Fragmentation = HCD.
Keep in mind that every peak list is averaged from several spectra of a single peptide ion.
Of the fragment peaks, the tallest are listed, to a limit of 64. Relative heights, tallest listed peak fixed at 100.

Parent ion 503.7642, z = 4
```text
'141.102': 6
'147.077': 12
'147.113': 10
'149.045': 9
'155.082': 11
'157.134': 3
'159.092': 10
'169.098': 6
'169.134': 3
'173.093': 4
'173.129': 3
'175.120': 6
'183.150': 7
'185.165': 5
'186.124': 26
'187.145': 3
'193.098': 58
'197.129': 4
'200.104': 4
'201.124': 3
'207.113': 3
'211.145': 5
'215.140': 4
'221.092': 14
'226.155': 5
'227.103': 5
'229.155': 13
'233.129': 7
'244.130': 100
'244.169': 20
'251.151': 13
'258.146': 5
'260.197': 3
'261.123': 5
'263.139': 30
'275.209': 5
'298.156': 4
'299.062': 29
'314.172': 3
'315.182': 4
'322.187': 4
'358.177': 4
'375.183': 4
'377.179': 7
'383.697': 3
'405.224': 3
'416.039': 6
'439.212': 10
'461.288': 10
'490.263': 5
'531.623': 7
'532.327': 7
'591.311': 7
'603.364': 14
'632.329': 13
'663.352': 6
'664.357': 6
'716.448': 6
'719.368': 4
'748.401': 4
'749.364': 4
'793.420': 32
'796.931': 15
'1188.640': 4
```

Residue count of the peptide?
19 residues in total.

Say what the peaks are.
y1: 147.113
y2: 275.209
y3: 461.288
y4: 532.327
y5: 603.364
y6: 716.448
y10: 1188.640
y11(2+): 663.352
y13(2+): 748.401
y14(2+): 796.931
y14(3+): 531.623
b2: 221.092
a2: 193.098
int AGA: 200.104
int PGIH: 405.224
immonium W: 159.092

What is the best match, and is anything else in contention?
GYAGAPGIHSQEQIAAWKK
Certainty: near certain, 99%

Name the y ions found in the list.
y1, y2, y3, y4, y5, y6, y10, y11, y13 and y14.

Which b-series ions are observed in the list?
b2.

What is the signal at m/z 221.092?
Peak m/z 221.092 -> b2: the first 2 residues (GY), charge 1+.